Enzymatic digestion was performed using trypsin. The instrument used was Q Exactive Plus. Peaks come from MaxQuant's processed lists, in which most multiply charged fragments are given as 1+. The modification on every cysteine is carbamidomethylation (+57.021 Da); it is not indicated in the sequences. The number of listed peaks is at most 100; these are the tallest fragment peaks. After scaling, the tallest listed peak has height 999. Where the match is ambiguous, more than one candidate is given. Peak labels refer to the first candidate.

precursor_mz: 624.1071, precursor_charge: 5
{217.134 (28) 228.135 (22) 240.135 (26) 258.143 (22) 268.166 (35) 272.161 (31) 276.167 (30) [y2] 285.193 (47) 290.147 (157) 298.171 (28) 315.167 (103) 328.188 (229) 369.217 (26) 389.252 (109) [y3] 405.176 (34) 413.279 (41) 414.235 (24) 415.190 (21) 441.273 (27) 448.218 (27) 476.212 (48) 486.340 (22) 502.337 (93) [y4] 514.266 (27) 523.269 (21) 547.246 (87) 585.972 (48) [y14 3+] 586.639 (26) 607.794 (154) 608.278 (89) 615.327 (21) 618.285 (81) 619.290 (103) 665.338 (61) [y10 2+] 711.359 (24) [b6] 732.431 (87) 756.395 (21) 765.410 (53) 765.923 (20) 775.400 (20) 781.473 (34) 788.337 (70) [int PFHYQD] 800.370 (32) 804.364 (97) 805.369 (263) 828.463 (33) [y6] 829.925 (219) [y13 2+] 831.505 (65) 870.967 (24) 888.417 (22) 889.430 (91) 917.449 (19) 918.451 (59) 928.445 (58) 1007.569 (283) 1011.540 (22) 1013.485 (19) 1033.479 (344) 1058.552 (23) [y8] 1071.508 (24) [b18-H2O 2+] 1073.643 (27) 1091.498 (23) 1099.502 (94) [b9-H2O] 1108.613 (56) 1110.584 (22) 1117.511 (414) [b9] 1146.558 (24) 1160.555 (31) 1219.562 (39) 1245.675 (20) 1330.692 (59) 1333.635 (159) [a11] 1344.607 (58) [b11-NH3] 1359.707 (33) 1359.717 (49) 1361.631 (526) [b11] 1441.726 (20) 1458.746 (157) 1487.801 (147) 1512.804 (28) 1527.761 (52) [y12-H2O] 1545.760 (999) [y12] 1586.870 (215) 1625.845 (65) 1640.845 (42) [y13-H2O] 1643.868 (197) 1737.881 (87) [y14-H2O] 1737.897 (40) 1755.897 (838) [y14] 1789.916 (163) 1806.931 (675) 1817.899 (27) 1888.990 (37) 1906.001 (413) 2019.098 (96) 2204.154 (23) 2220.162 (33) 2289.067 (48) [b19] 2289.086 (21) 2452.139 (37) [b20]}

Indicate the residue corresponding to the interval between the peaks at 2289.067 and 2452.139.
gap=163.072; residue=tyrosine (Y); residue mass=163.063

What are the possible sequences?
SNKPFHYQDPFPLSEDRTEYYLLTR
Estimated confidence: 99%
Could also be: -

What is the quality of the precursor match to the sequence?
-1.5 ppm, based on a calculated m/z of 624.1081.

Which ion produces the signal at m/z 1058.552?
m/z 1058.552 is identified as y8, representing the last 8 residues (TEYYLLTR), charge 1+.

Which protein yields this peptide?
Fumarate hydratase class I (HWQ14_17640, A0A7H8UI07), residues 2 to 26.